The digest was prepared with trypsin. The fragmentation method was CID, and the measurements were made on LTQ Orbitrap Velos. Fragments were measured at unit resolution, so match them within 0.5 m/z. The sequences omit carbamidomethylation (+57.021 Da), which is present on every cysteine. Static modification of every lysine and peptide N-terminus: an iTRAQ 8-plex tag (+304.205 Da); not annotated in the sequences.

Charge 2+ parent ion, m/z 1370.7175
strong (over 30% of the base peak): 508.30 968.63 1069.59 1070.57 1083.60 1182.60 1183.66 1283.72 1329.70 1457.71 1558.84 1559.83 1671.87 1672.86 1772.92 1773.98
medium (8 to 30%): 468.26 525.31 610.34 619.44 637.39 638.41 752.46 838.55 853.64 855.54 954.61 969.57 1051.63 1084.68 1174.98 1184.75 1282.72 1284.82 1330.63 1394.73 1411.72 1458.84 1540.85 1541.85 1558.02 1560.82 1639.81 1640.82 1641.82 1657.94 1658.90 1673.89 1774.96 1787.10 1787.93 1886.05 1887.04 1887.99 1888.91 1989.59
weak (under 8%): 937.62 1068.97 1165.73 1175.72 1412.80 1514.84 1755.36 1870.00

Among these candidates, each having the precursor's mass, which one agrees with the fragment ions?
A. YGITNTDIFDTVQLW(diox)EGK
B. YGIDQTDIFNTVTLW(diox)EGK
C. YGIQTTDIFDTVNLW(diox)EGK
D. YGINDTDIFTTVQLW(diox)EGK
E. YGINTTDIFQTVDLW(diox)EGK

Choice E, YGINTTDIFQTVDLW(diox)EGK. Matched ions (b and y): 20 for A, 12 for B, 17 for C, 14 for D and 25 for E.

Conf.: 90%
Fragment assignments:
| m/z | ion |
|---|---|
| 468.26 | b1 |
| 508.30 | y2 |
| 525.31 | b2 |
| 610.34 | a3 |
| 619.44 | y3-H2O |
| 637.39 | y3 |
| 638.41 | b3 |
| 752.46 | b4 |
| 853.64 | b5 |
| 855.54 | y4 |
| 937.62 | b6-NH3 |
| 954.61 | b6 |
| 968.63 | y5 |
| 969.57 | y5 isotope |
| 1051.63 | b7-H2O |
| 1069.59 | b7 |
| 1070.57 | b7 isotope |
| 1083.60 | y6 |
| 1084.68 | y6 isotope |
| 1182.60 | y7 or b8 |
| 1283.72 | y8 |
| 1284.82 | y8 isotope |
| 1329.70 | b9 |
| 1330.63 | b9 isotope |
| 1394.73 | y9-NH3 |
| 1411.72 | y9 |
| 1412.80 | y9 isotope |
| 1457.71 | b10 |
| 1458.84 | b10 isotope |
| 1540.85 | b11-H2O or y10-H2O |
| 1558.84 | y10 |
| 1559.83 | y10 isotope |
| 1639.81 | b12-H2O |
| 1657.94 | b12 |
| 1658.90 | b12 isotope |
| 1671.87 | y11 |
| 1672.86 | y11 isotope |
| 1772.92 | b13 |
| 1773.98 | b13 isotope |
| 1787.10 | y12 |
| 1870.00 | y13-H2O |
| 1886.05 | b14 |
| 1887.99 | y13 |
| 1888.91 | y13 isotope |